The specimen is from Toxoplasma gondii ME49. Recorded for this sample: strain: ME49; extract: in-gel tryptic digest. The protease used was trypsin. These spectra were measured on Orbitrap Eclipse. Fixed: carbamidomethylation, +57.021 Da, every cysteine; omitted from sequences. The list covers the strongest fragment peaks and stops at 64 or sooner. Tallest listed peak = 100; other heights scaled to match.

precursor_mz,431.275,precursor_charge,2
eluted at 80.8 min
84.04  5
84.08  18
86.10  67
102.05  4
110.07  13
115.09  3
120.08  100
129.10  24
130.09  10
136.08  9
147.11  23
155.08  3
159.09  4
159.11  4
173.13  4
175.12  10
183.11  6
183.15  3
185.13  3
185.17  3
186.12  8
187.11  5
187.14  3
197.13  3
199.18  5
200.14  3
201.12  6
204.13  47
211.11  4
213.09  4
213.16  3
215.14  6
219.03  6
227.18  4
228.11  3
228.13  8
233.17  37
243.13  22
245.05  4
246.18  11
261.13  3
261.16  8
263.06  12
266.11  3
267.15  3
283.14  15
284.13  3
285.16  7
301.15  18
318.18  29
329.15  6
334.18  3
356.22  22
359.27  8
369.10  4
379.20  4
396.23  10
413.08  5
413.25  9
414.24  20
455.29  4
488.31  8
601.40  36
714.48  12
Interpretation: FLLELVK (confident, 99%)
Modified residues: none
Elemental formula: C43H72N8O10
Bond coverage: 6 of 6
Organism: Toxoplasma gondii
Order taken from the database: none
Peaks accounted for: y1 at 147.11, y2 at 246.18, y3 at 359.27, y4 at 488.31, y5 at 601.40, y6 at 714.48, b2 at 261.16, y1-H2O at 129.10, y1-NH3 at 130.09, a2 at 233.17, internal LV-CO at 185.17, internal LL-CO at 199.18, internal LV at 213.16, internal LE-CO at 215.14, internal LL at 227.18, internal LE at 243.13, internal LLE at 356.22, internal LELV at 455.29, imm(E-H2O) at 84.04, imm(K-NH3) at 84.08, imm(L/I) at 86.10, imm(E) at 102.05, imm(F) at 120.08